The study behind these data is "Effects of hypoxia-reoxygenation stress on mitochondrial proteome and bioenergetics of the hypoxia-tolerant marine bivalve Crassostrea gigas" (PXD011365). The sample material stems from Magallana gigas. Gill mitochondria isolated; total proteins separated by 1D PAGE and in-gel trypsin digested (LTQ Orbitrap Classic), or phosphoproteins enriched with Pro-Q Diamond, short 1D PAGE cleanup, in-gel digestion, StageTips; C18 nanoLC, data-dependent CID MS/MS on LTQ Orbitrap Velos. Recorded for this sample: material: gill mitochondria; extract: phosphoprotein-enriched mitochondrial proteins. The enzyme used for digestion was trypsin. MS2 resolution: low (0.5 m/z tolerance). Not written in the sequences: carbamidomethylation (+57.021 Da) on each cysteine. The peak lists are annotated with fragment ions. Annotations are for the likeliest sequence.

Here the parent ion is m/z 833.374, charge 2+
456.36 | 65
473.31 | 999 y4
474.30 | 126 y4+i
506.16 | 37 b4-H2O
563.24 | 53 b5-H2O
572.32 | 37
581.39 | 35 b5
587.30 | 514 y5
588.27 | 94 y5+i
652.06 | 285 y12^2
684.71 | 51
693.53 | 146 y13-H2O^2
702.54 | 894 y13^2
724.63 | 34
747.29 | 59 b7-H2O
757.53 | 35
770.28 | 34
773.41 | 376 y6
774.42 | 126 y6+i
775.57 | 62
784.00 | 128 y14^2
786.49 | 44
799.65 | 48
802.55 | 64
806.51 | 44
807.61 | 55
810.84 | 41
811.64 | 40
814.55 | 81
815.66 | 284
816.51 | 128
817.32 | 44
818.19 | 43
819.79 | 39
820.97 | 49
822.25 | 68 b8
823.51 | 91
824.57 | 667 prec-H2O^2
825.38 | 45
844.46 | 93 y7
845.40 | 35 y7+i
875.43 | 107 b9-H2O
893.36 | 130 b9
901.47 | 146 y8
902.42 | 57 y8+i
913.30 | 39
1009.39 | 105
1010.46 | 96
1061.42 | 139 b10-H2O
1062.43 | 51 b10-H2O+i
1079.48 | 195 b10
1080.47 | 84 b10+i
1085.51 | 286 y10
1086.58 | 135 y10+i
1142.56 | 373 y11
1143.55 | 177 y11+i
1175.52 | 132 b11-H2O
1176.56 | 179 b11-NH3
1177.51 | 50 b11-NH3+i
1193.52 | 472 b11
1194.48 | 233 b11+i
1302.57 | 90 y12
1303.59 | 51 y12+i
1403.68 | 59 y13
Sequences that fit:
1. VYTCGPSGAWNPSNR, secure
Molecular formula: C71H104N22O23S | Matched intensity: 82% | Bond coverage: 10 of 14 | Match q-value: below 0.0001 | Observed mass: 1664.733 Da | Residues the ladder does not order: P6-S7, P12-R15